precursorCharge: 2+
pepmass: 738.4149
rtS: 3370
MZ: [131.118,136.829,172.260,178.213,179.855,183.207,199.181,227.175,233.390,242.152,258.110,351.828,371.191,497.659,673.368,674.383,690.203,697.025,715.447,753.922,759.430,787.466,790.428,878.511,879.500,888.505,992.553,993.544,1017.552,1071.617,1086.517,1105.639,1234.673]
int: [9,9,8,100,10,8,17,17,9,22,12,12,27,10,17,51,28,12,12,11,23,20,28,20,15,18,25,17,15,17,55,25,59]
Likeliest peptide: LQELNYNLK[+114.0429]VK - 75% / LQELNYNLKVK[+114.0429] - 25%
These differ only in where the modification sits.
Neutral mass: 1474.815 Da
Assigned peaks under the best match:
| m/z | ion |
|---|---|
| 715.447 | y5 |
| 878.511 | y6 |
| 992.553 | y7 |
| 1105.639 | y8 |
| 1234.673 | y9 |
| 242.152 | b2 |
| 371.191 | b3 |

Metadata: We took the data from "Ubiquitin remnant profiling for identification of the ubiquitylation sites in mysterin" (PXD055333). Taxon: Homo sapiens. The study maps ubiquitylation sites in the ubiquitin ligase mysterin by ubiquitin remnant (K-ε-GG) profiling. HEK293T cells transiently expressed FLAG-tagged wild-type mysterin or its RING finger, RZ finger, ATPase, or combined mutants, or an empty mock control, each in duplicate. The sample: strain: HEK293T; material: cells; genotype: mysterin wild type overexpression; extract: K-ε-GG ubiquitin remnant peptide enrichment. Digestion of the proteins employed trypsin. MS instrument: Orbitrap Fusion Lumos | fragmentation: HCD.